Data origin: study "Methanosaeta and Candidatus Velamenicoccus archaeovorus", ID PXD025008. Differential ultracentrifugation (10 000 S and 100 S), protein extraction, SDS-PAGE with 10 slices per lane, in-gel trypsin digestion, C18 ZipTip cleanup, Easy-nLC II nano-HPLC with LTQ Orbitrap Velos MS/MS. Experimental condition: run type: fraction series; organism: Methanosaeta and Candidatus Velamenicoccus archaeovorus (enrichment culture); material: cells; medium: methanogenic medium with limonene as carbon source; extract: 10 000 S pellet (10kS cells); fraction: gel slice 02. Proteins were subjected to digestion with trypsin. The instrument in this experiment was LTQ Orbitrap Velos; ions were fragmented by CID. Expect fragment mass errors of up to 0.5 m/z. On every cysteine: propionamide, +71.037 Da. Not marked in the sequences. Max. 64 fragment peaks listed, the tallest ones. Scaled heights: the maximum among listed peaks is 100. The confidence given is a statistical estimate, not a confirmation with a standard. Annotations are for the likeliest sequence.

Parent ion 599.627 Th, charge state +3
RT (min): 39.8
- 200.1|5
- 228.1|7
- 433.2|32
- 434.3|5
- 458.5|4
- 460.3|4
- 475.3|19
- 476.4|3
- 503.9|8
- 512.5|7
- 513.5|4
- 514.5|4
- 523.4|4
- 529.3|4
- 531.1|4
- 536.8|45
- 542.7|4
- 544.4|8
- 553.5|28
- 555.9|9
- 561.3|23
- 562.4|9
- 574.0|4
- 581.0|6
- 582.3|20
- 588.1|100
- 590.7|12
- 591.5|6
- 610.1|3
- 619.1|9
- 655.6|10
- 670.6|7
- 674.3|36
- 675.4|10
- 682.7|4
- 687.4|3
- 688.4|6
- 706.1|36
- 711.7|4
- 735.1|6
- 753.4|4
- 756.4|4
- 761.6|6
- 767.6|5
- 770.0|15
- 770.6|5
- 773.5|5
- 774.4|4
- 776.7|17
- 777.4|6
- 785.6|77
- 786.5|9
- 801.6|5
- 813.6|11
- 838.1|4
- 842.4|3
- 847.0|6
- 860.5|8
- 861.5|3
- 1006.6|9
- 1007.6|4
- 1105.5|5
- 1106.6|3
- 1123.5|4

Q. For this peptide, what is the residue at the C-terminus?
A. Lysine [K].

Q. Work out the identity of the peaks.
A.
- y4+, 433.2
- y5+, 561.3
- y6+, 674.3
- y7+, 773.5
- y8+, 860.5
- y10++, 555.9
- y15++, 785.6
- b2+, 228.1
- b5+, 529.3
- b7+, 687.4
- b11+, 1123.5
- b12++, 619.1
- b9-H2O++, 460.3
- b11-H2O+, 1105.5
- b11-H2O++, 553.5
- a2+, 200.1
- b10-H2O++ or y9-NH3++, 503.9
- y4+ isotope, 434.3
- y6+ isotope, 675.4
- y8+ isotope, 861.5
- b11-H2O+ isotope, 1106.6

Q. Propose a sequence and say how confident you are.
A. {"NITEAGTSYSVLQGNDK": 0.99}

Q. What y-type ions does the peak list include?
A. y4, y5, y6, y7, y8, y10 and y15.

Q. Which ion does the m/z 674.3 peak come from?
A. m/z 674.3, ion y6+, the last 6 residues (LQGNDK), charge 1+.

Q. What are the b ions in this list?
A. b2, b5, b7, b11 and b12.

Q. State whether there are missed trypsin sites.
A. Zero.